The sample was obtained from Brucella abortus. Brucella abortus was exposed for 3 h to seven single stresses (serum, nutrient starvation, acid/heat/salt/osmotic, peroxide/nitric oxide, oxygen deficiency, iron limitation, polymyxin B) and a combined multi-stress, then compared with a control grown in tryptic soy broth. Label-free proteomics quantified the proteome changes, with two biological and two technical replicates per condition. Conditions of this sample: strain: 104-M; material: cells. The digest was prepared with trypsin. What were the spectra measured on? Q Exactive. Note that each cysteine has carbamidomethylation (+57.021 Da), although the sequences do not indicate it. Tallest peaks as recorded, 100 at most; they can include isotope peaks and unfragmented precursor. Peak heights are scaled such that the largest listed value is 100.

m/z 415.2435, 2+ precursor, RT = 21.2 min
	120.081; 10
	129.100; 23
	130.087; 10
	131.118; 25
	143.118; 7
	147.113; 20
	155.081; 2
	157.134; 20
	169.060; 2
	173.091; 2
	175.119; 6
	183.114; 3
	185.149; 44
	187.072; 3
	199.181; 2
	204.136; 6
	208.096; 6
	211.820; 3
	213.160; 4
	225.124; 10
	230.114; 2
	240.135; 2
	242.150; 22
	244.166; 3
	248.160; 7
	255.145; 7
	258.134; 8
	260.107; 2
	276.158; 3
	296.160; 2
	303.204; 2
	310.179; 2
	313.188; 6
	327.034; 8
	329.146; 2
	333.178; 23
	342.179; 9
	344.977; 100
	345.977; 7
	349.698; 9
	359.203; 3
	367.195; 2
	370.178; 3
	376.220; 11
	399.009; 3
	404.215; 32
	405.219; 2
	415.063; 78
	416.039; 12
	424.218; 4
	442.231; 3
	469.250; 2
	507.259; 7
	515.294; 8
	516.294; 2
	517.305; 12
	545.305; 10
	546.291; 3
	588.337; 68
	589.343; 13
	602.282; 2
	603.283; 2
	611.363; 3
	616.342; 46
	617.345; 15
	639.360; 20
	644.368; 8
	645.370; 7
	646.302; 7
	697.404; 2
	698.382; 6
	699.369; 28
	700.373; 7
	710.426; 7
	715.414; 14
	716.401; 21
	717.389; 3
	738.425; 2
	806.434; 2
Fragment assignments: 130.09 (y1-NH3), 147.11 (y1), 225.12 (b2-NH3), 242.15 (b2), 276.16 (y2), 296.16 (b3-NH3), 313.19 (b3), 333.18 (y3), 349.70 (y7-H2O++), 404.22 (y4), 405.22 (y4 M+1), 517.31 (y5), 588.34 (y6), 589.34 (y6 M+1), 698.38 (y7-H2O), 699.37 (y7-NH3), 700.37 (y7-NH3 M+1), 716.40 (y7)
Candidate sequences:
1) LQALAGEK (very strong)
Theoretical neutral mass: 828.4705 Da
Mass error: +2.3 ppm
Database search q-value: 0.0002
Taxon: Brucella abortus
Stretches of unproven order: none
Likely co-fragmented peptide: IVTGVSPR, 2+, precursor 414.75. Ions: 175.12 (y1), 213.16 (b2), 359.20 (y3), 515.29 (y5), 616.34 (y6), 715.41 (y7)